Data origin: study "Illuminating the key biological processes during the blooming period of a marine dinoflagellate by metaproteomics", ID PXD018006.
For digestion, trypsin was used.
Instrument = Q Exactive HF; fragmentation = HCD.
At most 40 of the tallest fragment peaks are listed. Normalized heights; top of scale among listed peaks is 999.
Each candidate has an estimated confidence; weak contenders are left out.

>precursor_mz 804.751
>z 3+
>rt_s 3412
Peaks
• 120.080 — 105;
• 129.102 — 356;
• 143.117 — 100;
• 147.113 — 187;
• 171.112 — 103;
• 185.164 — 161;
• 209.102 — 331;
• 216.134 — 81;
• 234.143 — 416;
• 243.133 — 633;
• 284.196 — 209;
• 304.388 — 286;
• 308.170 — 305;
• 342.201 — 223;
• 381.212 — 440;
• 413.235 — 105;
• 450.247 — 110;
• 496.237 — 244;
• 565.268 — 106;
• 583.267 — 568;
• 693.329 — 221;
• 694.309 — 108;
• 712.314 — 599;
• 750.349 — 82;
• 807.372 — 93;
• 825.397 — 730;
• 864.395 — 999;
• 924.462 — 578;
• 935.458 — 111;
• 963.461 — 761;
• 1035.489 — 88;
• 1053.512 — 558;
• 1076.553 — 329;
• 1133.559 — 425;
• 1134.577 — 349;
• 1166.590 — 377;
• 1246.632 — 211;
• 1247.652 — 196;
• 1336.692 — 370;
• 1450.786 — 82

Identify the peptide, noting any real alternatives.
AHVAADGAGGGVIGLLEVIESDFSK - confident, 99%

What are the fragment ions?
| m/z | ion |
|---|---|
| 147.113 | y1 +K |
| 234.143 | y2 +S |
| 381.212 | y3 +F |
| 496.237 | y4 +D |
| 583.267 | y5 +S |
| 712.314 | y6 +E |
| 825.397 | y7 +I |
| 924.462 | y8 +V |
| 1053.512 | y9 +E |
| 1166.590 | y10 +L |
| 1336.692 | y12 +GL |
| 209.102 | b2 +AH |
| 308.170 | b3 +V |
| 450.247 | b5 +AA |
| 565.268 | b6 +D |
| 693.329 | b8 +GA |
| 750.349 | b9 +G |
| 807.372 | b10 +G |
| 864.395 | b11 +G |
| 963.461 | b12 +V |
| 1076.553 | b13 +I |
| 1133.559 | b14 +G |
| 1246.632 | b15 +L |
| 129.102 | y1-H2O |
| 216.134 | y2-H2O |
| 694.309 | y6-H2O |
| 1035.489 | y9-H2O |
| 143.117 | VA-CO internal |
| 171.112 | VA internal |
| 243.133 | LE internal |
| 284.196 | IGL internal |
| 342.201 | LEV internal |
| 413.235 | GLLE internal |
| 120.080 | F immonium |